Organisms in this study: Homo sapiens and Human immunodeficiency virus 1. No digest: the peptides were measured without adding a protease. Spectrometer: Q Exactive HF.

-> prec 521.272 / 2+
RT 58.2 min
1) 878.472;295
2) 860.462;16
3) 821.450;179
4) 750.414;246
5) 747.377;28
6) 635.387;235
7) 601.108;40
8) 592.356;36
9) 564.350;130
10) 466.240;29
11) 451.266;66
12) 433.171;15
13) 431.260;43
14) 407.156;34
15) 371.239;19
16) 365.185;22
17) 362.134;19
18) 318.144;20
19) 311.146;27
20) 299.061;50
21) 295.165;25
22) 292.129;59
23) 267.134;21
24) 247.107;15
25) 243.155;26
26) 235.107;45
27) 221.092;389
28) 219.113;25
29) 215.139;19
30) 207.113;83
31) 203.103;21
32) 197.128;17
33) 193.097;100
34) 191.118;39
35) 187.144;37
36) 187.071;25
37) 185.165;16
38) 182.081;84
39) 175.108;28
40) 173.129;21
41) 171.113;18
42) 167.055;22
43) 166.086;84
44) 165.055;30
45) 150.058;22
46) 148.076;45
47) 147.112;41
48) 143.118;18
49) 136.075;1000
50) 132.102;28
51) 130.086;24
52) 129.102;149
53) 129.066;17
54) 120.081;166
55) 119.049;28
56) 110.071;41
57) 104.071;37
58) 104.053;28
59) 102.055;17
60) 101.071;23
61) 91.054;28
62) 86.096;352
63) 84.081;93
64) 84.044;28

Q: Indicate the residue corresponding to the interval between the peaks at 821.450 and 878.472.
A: Gap 57.022: glycine (G), residue mass 57.021.

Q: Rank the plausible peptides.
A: {"YGADALRLY": "99%"}

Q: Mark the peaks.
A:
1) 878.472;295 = y(8)
2) 860.462;16 = b(8)
3) 821.450;179 = y(7)
4) 750.414;246 = y(6)
5) 747.377;28 = b(7)
6) 635.387;235 = y(5)
7) 601.108;40 = unknown
8) 592.356;36 = unknown
9) 564.350;130 = y(4)
10) 466.240;29 = unknown
11) 451.266;66 = y(3)
12) 433.171;15 = unknown
13) 431.260;43 = unknown
14) 407.156;34 = b(4)
15) 371.239;19 = unknown
16) 365.185;22 = b(7)-H2O++
17) 362.134;19 = unknown
18) 318.144;20 = unknown
19) 311.146;27 = unknown
20) 299.061;50 = unknown
21) 295.165;25 = y(2)
22) 292.129;59 = b(3)
23) 267.134;21 = unknown
24) 247.107;15 = unknown
25) 243.155;26 = unknown
26) 235.107;45 = unknown
27) 221.092;389 = b(2)
28) 219.113;25 = unknown
29) 215.139;19 = unknown
30) 207.113;83 = unknown
31) 203.103;21 = unknown
32) 197.128;17 = unknown
33) 193.097;100 = a(2)
34) 191.118;39 = unknown
35) 187.144;37 = unknown
36) 187.071;25 = internal-AD
37) 185.165;16 = unknown
38) 182.081;84 = y(1)
39) 175.108;28 = unknown
40) 173.129;21 = unknown
41) 171.113;18 = unknown
42) 167.055;22 = unknown
43) 166.086;84 = unknown
44) 165.055;30 = unknown
45) 150.058;22 = unknown
46) 148.076;45 = unknown
47) 147.112;41 = unknown
48) 143.118;18 = unknown
49) 136.075;1000 = Y immonium
50) 132.102;28 = unknown
51) 130.086;24 = unknown
52) 129.102;149 = unknown
53) 129.066;17 = internal-GA
54) 120.081;166 = unknown
55) 119.049;28 = unknown
56) 110.071;41 = unknown
57) 104.071;37 = unknown
58) 104.053;28 = unknown
59) 102.055;17 = unknown
60) 101.071;23 = internal-GA-CO
61) 91.054;28 = unknown
62) 86.096;352 = L/I immonium
63) 84.081;93 = unknown
64) 84.044;28 = unknown

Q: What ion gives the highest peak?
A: The annotation at m/z 136.075 is Y immonium, which stands for the immonium ion of tyrosine.

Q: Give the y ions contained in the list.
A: y1, y2, y3, y4, y5, y6, y7 and y8.

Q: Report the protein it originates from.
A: Isoleucine--tRNA ligase, cytoplasmic (IARS1, P41252, Homo sapiens), residues 618 to 626.

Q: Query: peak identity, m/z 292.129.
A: What appears at m/z 292.129 is b(3), namely the first 3 residues (YGA), charge 1+.